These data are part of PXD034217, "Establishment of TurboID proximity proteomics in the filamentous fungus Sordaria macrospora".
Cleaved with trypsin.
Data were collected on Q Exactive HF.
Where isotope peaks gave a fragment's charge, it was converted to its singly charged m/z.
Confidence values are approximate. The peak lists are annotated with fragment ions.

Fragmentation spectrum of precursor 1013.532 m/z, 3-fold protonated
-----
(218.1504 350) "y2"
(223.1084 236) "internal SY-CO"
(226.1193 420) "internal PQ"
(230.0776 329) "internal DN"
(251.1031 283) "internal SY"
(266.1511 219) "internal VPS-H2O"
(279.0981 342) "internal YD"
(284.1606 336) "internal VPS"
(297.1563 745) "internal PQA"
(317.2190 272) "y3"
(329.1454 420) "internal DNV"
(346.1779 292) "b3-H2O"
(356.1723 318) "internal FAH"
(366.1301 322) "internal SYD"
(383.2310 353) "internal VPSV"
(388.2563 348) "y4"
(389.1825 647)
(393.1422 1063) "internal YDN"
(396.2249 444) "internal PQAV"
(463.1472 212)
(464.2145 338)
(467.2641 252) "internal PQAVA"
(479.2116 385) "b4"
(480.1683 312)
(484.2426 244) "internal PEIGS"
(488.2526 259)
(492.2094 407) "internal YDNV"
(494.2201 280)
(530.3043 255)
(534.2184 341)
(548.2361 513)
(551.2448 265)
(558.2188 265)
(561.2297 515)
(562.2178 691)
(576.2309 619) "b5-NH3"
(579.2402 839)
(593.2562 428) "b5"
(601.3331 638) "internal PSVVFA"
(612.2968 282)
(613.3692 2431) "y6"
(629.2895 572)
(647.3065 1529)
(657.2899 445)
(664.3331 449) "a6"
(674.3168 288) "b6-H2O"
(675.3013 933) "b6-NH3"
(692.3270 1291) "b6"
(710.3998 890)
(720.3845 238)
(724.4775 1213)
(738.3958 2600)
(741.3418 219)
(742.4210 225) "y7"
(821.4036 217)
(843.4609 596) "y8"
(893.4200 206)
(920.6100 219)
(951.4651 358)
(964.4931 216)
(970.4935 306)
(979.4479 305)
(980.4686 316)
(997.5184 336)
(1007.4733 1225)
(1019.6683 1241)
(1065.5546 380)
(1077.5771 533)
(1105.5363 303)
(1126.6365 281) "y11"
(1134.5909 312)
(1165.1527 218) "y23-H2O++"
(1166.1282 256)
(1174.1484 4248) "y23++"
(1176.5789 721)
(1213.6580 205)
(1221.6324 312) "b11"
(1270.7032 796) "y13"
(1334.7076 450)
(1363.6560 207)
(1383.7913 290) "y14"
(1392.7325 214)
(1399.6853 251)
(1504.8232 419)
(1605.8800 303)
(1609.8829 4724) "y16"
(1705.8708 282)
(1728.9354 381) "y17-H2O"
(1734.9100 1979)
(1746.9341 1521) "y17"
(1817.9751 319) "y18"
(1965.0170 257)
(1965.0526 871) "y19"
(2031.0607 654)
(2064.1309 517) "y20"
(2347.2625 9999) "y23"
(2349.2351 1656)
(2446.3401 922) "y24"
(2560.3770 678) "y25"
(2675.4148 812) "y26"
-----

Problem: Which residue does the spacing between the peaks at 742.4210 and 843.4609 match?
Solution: They sit 101.0399 apart, and that matches threonine (T) (residue mass 101.0477).

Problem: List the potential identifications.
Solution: LSYDNVPSVVFAHPEIGSIGLTEPQAVAK
ID confidence: 0.99

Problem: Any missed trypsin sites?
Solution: Missed sites: 0.

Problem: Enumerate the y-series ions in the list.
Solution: y2, y3, y4, y6, y7, y8, y11, y13, y14, y16, y17, y18, y19, y20, y23, y24, y25 and y26.

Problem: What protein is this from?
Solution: Glutathione reductase (SMACR_04094, A0A8S8ZM05), residues 385 to 413.